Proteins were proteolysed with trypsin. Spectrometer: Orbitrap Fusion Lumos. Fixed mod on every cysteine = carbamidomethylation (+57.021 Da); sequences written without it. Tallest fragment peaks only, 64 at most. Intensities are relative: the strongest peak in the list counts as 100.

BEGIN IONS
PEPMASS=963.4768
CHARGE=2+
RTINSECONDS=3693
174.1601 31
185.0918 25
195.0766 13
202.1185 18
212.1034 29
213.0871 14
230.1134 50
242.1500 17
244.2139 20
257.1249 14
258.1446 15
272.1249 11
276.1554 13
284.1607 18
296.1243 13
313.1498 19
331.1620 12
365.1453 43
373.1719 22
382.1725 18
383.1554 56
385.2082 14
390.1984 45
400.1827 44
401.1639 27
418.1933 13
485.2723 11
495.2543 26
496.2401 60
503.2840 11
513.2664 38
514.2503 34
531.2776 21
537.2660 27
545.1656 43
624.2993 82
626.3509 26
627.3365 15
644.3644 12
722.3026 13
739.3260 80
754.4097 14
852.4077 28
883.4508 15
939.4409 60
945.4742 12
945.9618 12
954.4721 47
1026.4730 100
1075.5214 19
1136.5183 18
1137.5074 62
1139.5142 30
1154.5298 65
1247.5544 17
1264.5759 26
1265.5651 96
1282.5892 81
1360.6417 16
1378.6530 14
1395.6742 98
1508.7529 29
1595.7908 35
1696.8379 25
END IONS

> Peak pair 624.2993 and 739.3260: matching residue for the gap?
Peak-to-peak difference 115.0267; matches aspartate (D), residue mass 115.0269.

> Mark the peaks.
276.1554 [y2] | 390.1984 [y3] | 537.2660 [y4] | 624.2993 [y5] | 739.3260 [y6] | 852.4077 [y7] | 939.4409 [y8] | 1026.4730 [y9] | 1154.5298 [y10] | 1282.5892 [y11] | 1395.6742 [y12] | 1508.7529 [y13] | 1595.7908 [y14] | 1696.8379 [y15] | 230.1134 [b2] | 331.1620 [b3] | 418.1933 [b4] | 531.2776 [b5] | 644.3644 [b6] | 258.1446 [y2-18] | 373.1719 [y3-17] | 722.3026 [y6-17] | 1136.5183 [y10-18] | 1137.5074 [y10-17] | 1264.5759 [y11-18] | 1265.5651 [y11-17] | 1378.6530 [y12-17] | 212.1034 [b2-18] | 213.0871 [b2-17] | 313.1498 [b3-18] | 400.1827 [b4-18] | 401.1639 [b4-17] | 513.2664 [b5-18] | 514.2503 [b5-17] | 626.3509 [b6-18] | 627.3365 [b6-17] | 754.4097 [b7-18] | 883.4508 [b8-17] | 202.1185 [a2] | 503.2840 [a5] | 954.4721 [parent-18^2+] | 242.1500 [internal LQ] | 257.1249 [internal QQ]

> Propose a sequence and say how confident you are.
QTTSLLQQSSIDSFNEK
P(correct): 99%

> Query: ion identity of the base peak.
m/z 1026.4730 is y9: the last 9 residues (SSIDSFNEK), charge 1+.

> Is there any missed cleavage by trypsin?
It has none.

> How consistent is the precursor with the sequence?
The mass error is +0.6 ppm, as the calculated m/z is 963.4762.